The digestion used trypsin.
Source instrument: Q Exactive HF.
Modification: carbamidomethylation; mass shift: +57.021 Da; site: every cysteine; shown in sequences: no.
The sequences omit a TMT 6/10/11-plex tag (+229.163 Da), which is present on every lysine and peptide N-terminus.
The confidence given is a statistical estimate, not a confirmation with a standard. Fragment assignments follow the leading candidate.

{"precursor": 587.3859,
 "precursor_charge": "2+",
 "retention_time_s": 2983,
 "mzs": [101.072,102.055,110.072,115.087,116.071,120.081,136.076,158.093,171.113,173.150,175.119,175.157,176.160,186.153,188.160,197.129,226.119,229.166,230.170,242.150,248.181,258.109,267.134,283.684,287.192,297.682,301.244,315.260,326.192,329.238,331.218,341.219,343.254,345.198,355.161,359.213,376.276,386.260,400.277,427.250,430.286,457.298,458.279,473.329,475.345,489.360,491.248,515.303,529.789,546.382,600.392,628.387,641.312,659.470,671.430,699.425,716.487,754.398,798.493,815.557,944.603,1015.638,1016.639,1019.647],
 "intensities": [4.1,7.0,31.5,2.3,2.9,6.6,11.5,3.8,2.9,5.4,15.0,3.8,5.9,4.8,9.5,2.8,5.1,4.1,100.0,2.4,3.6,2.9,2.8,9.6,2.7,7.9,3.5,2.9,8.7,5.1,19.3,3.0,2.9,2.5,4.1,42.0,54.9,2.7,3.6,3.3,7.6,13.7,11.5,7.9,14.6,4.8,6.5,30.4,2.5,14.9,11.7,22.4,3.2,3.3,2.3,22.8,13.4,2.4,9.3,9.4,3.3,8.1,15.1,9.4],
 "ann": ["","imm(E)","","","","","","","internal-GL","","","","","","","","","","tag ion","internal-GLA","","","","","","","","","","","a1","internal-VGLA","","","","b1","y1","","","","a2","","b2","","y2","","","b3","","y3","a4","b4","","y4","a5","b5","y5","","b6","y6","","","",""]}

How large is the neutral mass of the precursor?
Result 1172.757 Da; calc: (m/z − 1.00728) × 2.

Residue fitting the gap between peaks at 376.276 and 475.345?
For a gap of 99.069, the match is valine (V), with residue mass 99.068.

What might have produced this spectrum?
EVGLAVK
P(correct): 99%